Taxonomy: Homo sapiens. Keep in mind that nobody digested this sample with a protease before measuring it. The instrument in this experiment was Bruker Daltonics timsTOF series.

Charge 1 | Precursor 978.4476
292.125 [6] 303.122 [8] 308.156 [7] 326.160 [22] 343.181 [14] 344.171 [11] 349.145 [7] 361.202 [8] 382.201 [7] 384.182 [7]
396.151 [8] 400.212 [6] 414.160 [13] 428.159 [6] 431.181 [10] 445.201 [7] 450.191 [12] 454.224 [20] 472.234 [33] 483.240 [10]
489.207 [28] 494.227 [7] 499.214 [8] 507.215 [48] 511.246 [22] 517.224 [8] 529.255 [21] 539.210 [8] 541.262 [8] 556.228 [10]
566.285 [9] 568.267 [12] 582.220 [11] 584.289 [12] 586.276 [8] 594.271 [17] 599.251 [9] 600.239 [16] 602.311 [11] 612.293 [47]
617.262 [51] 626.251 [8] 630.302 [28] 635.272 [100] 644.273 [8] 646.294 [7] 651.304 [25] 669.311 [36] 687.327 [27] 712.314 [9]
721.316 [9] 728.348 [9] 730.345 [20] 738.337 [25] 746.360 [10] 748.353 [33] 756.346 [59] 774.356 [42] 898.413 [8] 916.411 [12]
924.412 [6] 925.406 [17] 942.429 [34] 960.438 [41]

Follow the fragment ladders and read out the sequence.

Precursor at m/z 978.4476 and 1+, hence neutral mass 977.440 Da.

From a start of water plus a proton (19.018), the y ions read from the C-terminal end:
y2 292.125: +273.107 = possibly S + W
y3 349.145: +57.020 = G
y4 450.191: +101.046 = T
y5 507.215: +57.024 = G
y6 635.272: +128.057 = Q
y7 748.353: +113.081 = L/I
Going from the last y ion to the whole peptide (MH+): 230.09 = possibly E + T, or M + V

b ions, from the N-terminus, starting at a proton (1.007):
b? 344.171: +343.164 = residues left unassigned
b? 472.234: +128.063 = Q
b? 529.255: +57.021 = G
b? 630.302: +101.047 = T
b? 687.327: +57.025 = G
b? 774.356: +87.029 = S
The last b ion falls 186.08 short of MH+ minus water, which corresponds to W

What the steps support is [230.09]LQGTGSW; they leave the rest open. Any L could be I.

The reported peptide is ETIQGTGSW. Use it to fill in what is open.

The gap of 230.09 is ET, calculated 230.090.
Calculated mass 977.445 Da; observed 977.440 Da.

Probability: 0.99
Identified fragments: 635.272: y6; 756.346: b8-H2O; 617.262: y6-H2O; 507.215: y5; 612.293: b6-H2O; 774.356: b8; 960.438: precursor-H2O; 669.311: b7-H2O; 472.234: b4; 748.353: y7; 630.302: b6; 489.207: y5-H2O; 687.327: b7; 511.246: b5-H2O; 529.255: b5; 454.224: b4-H2O; 730.345: y7-H2O; 450.191: y4; 344.171: b3; 602.311: a6; 746.360: a8; 303.122: internal GTGS; 349.145: y3; 292.125: y2; 400.212: internal TIQG